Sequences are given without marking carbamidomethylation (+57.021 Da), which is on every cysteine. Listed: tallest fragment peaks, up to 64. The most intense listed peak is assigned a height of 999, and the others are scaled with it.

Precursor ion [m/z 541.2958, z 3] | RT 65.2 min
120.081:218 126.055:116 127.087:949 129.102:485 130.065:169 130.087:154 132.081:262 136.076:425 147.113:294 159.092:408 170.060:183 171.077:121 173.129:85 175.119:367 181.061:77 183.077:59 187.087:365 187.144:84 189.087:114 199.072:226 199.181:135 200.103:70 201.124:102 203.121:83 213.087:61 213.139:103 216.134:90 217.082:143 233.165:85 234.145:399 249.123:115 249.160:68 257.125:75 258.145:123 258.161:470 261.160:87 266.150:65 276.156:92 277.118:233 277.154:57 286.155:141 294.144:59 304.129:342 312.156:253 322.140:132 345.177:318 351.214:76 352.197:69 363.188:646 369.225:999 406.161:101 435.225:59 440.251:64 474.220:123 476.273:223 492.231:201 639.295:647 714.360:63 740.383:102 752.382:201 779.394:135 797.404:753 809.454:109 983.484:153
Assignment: AQGIKPDVVMVDPPR, 0.90
Modifications: none | Molecular formula: C71H120N20O21S | Bond coverage: 6 of 14 | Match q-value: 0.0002 | Species: Staphylococcus aureus | Observed mass: 1620.866 Da
Fragment assignments:
- y1, 175.119
- y3, 369.225
- y6, 714.360
- b2, 200.103
- b3, 257.125
- b8, 809.454
- y3-H2O, 351.214
- b2-NH3, 183.077
- b4-H2O, 352.197

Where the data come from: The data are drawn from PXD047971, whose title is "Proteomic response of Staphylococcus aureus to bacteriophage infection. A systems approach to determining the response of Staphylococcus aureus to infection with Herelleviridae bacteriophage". Organism: Staphylococcus aureus. Experimental condition: strain: SA191REV (sequence type 239); material: cells; medium: LB. Enzyme: trypsin. Measurements were performed with Q Exactive HF as the instrument.